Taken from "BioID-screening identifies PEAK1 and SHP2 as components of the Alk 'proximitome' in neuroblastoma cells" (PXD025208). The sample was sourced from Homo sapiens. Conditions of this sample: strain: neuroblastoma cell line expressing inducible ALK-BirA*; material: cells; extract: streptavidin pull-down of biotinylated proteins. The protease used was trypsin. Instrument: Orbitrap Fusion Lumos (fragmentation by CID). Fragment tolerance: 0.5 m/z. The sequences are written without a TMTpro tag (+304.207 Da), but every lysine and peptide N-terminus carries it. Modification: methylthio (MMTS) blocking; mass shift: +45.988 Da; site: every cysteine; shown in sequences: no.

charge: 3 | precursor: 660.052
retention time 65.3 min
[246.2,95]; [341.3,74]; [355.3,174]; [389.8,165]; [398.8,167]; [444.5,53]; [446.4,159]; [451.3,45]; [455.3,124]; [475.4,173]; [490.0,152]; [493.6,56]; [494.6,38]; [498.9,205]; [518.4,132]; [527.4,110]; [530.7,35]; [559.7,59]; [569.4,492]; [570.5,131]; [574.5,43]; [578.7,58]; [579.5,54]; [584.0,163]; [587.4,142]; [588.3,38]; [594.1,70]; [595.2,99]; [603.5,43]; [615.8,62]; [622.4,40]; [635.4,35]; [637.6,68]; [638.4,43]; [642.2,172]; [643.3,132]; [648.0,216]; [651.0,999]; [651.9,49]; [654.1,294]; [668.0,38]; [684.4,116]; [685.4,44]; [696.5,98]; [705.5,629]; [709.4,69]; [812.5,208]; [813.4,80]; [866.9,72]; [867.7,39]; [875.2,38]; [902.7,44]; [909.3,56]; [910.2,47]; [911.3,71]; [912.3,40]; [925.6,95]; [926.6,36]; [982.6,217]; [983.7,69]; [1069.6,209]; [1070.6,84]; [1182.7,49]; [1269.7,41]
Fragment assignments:
- y2, 246.2
- y5, 569.4
- y6, 684.4
- y7, 812.5
- y8, 925.6
- y9, 982.6
- y10, 1069.6
- y11, 1182.7
- y12, 1269.7
- y12++, 635.4
- b2, 475.4
- b4, 709.4
- b4++, 355.3
- b5++, 398.8
- b7++, 498.9
- b8++, 527.4
- b9++, 584.0
- b10++, 648.0
- b11++, 705.5
- b14++, 866.9
- b15++, 902.7
- y3-H2O, 341.3
- b8-H2O++, 518.4
- b11-H2O++, 696.5
- y4-NH3 or b6++, 455.3
- parent-H2O+++, 654.1
- y5 iso1, 570.5
- y6 iso1, 685.4
- y7 iso1, 813.4
- y8 iso1, 926.6
- y9 iso1, 983.7
- y10 iso1, 1070.6
Potential peptides:
1. GIPHSLSGLQDPIIAR (confidence 0.99)
Mods: only the fixed ones
Intensity explained: 60%
Source protein: Kinase D-interacting substrate of 220 kDa (KIDINS220, Q9ULH0)
Precursor neutral mass: 1977.134 Da
Residues the ladder does not order: G1-I2, P3-H4, P12-I14